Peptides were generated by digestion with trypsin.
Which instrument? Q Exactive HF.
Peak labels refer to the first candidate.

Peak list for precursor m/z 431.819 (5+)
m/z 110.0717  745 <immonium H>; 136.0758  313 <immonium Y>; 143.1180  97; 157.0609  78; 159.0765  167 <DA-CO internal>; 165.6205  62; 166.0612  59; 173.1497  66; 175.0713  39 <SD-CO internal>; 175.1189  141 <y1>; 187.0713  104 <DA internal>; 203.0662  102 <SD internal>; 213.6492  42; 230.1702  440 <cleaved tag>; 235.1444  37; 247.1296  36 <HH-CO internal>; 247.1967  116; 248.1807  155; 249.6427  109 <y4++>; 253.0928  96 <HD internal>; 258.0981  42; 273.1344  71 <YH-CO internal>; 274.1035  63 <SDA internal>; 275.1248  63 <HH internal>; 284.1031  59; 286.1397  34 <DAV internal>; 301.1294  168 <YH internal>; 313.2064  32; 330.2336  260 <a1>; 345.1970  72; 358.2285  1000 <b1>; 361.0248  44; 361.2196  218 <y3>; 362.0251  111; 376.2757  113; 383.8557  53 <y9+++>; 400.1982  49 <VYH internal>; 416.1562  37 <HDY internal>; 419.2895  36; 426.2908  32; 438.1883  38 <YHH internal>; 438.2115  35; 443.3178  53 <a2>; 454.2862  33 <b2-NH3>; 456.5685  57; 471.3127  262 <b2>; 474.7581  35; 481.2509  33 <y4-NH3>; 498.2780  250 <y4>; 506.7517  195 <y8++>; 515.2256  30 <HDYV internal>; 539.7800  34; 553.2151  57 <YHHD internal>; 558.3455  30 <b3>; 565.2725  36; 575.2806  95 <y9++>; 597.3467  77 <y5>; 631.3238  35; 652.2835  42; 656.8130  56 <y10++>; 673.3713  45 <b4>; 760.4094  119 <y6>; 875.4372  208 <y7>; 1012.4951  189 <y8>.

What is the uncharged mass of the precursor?
The neutral mass is 2154.059 Da, from (m/z − 1.00728) × 5.

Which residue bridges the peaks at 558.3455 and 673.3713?
Spacing 115.0258 -> aspartate (D), residue mass 115.0269.

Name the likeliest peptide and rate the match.
[+229.1629]-QLSDAVYHHDYVHSVR (confident, 99%)

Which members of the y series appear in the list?
y1, y3, y4, y5, y6, y7, y8, y9 and y10.

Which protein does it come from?
Nebulin (NEB, F6U1P4), residues 6119 to 6134.